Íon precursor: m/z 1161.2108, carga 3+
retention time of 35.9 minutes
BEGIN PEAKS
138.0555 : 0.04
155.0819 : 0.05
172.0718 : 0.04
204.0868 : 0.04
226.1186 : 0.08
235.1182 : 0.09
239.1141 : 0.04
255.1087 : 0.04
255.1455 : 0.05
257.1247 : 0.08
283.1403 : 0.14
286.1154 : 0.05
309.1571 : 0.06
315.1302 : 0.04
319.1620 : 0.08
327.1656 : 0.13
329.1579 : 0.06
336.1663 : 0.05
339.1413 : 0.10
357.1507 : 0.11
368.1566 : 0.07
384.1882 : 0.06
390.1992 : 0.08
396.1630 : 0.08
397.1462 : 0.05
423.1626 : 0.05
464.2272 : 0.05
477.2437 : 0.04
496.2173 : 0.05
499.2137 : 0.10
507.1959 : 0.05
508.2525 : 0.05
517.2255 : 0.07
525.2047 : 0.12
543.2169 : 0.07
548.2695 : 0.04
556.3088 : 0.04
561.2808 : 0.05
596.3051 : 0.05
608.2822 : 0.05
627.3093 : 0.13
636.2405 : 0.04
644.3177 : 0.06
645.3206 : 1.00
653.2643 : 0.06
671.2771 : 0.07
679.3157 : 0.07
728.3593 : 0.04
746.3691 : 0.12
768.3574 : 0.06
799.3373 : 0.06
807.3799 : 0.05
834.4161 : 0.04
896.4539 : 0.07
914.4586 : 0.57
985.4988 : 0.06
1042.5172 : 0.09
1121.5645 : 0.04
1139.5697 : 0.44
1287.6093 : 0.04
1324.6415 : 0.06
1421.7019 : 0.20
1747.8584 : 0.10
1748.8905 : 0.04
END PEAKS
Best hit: GGGGGAGEQQQQAGSGAPHTPQTPGQPGAPATPGTAGDK as its M+1 isotope
Confidence: good
Other candidates: -
Calculated mass: 3479.6050 Da
Matched intensity: 82%
Backbone bonds with an ion: 18 of 38
Protein match: COUP transcription factor 1 (NR2F1, P10589)
Precursor neutral mass: 3480.611 Da (M+1 peak)
Stretches of unproven order: G7-E8, Q11-T20, P21-T23, G25-Q26, P30-A31, G34-T35, G37-K39
Interpreted peaks: {"int PG": 155.0819, "b3": 172.0718, "int PQ": 226.1186, "int PH": 235.1182, "int HT": 239.1141, "int QQ": 257.1247, "int PGQ": 283.1403, "b5": 286.1154, "int TPQ-H2O": 309.1571, "int GEQ": 315.1302, "y3": 319.1620, "int TPQ": 327.1656, "a6": 329.1579, "int PHT": 336.1663, "b6-H2O": 339.1413, "b6": 357.1507, "int QTPG": 384.1882, "y4": 390.1992, "b7-H2O": 396.1630, "int HTPQ": 464.2272, "int PGTAGD": 499.2137, "int PGQPGA": 508.2525, "b8-H2O": 525.2047, "b8": 543.2169, "y6": 548.2695, "y13-H2O^2+": 561.2808, "y7-H2O": 627.3093, "y7": 645.3206, "b9-H2O": 653.2643, "b9": 671.2771, "y8-H2O": 728.3593, "y8": 746.3691, "b10": 799.3373, "y10-H2O": 896.4539, "y10": 914.4586, "y11": 985.4988, "y12": 1042.5172, "y13-H2O": 1121.5645, "y13": 1139.5697, "y15": 1324.6415, "y16": 1421.7019, "y19": 1747.8584}

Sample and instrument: The material is from Homo sapiens. Conditions of this sample: clinical group: histologically normal; time: fetal; material: brain; extract: basic reversed-phase peptide fractionation; method: basic reversed-phase fractionation, LTQ Orbitrap Elite; fraction: 10. Proteins were proteolysed with trypsin. Fragmentation type: HCD.